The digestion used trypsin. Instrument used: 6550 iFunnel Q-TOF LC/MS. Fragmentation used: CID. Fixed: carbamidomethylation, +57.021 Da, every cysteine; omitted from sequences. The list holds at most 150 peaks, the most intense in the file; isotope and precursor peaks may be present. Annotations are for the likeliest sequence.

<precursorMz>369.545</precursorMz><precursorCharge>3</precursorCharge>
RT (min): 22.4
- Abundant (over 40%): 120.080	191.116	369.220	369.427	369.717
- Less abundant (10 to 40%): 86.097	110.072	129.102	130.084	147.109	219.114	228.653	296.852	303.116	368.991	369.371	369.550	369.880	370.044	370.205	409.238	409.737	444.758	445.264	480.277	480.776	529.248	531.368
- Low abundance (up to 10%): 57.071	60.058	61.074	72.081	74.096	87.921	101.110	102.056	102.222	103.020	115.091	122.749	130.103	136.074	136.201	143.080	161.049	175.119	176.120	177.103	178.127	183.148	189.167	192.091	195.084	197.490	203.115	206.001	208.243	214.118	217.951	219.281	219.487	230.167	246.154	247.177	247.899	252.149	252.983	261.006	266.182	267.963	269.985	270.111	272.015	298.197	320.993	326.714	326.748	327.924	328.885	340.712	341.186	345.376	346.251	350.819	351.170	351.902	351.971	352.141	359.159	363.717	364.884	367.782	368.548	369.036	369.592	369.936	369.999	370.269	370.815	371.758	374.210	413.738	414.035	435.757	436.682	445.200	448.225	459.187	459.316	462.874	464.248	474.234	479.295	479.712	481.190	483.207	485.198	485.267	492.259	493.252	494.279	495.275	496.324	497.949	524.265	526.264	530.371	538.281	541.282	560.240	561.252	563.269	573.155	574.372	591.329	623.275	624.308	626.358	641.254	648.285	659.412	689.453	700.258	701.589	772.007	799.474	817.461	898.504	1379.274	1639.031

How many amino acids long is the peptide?
Peptide length = 11 residues.

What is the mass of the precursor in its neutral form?
1105.613 Da, calculated as (m/z − 1.00728) × 3.

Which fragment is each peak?
86.097 → imm(L/I)
102.056 → imm(E)
120.080 → imm(F)
129.102 → y1-H2O
130.084 → y1-NH3
130.103 → y1-H2O 13C
191.116 → a2
219.114 → b2
230.167 → y4 2+
346.251 → y3
359.159 → int AGTE
369.550 → parent 3+
409.238 → y8 2+
409.737 → y8 2+ 13C
435.757 → y9-H2O 2+
444.758 → y9 2+
448.225 → b5
480.277 → y10 2+
480.776 → y10 2+ 13C
530.371 → y5
659.412 → y6
799.474 → y8-H2O

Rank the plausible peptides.
FAAGTEAIAKK
Confidence in the match: secure, 99%

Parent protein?
Phosphoglycerate kinase (L484_003013, W9QWX1, Morus notabilis), residues 332 to 342.

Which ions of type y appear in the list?
y3, y4, y5, y6, y8, y9 and y10.